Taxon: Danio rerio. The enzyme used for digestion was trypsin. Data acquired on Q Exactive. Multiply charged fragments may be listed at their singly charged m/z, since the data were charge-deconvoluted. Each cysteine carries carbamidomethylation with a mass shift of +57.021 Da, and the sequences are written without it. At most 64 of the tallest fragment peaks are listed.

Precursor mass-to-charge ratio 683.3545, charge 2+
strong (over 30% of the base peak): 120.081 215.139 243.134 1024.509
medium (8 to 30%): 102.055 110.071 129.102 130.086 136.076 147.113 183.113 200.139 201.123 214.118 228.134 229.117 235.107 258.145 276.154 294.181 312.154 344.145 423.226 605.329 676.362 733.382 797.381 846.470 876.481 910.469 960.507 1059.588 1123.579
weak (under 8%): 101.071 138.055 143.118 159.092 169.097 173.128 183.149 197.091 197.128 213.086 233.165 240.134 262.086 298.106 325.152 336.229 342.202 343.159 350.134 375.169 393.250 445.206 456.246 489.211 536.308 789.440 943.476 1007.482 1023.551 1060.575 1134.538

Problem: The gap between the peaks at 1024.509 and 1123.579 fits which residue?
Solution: The residue mass of valine (V) is 99.068, which matches the gap of 99.070.

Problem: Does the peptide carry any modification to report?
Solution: Yes. On the peptide: oxidation on M7.

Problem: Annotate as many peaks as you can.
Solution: imm. E = 102.055, imm. F = 120.081, y(1)-H2O = 129.102, y(1)-NH3 = 130.086, y(1) = 147.113, internal NL-CO = 200.139, internal EV-CO = 201.123, internal VN = 214.118, a(2) = 215.139, internal NL = 228.134, internal EV = 229.117, b(2) = 243.134, y(2)-H2O = 258.145, internal NM(+15.99) = 262.086, y(2) = 276.154, internal EVN-H2O = 325.152, b(3) = 342.202, internal EVN = 343.159, internal LNM(+15.99) = 375.169, y(3) = 423.226, b(4) = 456.246, internal NLNM(+15.99) = 489.211, y(4) = 536.308, y(6)-CH4SO = 733.382, y(6) = 797.381, y(7)-CH4SO = 846.470, y(7) = 910.469, b(8) = 943.476, y(8)-CH4SO = 960.507, y(8)-NH3 = 1007.482, y(8) = 1024.509, y(9)-CH4SO = 1059.588, y(9) = 1123.579

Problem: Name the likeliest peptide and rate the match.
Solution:
1. LEVNLNM(+15.99)LFEK (confident)